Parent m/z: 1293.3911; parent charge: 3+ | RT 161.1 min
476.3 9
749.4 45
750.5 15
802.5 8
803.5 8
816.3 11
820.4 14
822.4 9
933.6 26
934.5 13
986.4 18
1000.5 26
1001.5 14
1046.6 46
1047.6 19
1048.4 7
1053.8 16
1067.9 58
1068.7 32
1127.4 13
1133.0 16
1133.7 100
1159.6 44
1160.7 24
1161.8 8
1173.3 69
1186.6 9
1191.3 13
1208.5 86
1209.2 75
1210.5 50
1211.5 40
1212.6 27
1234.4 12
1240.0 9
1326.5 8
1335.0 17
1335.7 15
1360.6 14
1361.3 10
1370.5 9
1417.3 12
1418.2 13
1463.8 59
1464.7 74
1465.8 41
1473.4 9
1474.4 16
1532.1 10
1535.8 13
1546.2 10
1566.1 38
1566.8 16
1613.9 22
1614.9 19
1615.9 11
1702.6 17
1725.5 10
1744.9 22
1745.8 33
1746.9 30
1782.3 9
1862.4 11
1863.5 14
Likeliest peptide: (+229.16)-SIFGDALLIEPLDK(+229.16)YPLAPGVPLPSPQDLMGR, probability 0.90
Mods: a TMT 6/10/11-plex tag on the N-terminus and a TMT 6/10/11-plex tag on K14; Share of listed intensity explained: 48%; Bond coverage: 13 of 31; Organism: Homo sapiens
Matched peaks: 476.3 y4, 749.4 b5, 750.5 b5 isotope, 802.5 b6-H2O, 816.3 y7, 820.4 b6, 933.6 b7, 934.5 b7 isotope, 986.4 b14++, 1000.5 y9, 1001.5 y9 isotope, 1046.6 b8, 1047.6 b8 isotope, 1067.9 b15++, 1133.0 y19++, 1159.6 b9, 1160.7 b9 isotope, 1208.5 b18++, 1210.5 y11, 1211.5 y11 isotope, 1326.5 b21-NH3++, 1335.0 b21++, 1360.6 y23++, 1463.8 y14, 1473.4 y25++, 1532.1 b25++, 1613.9 b13, 1614.9 b13 isotope, 1744.9 y17

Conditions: Organism: Homo sapiens. Recorded for this sample: fraction: 5. Digestion enzyme: trypsin. Data were collected with CID fragmentation on Orbitrap Fusion Lumos. Expect fragment mass errors of up to 0.5 m/z.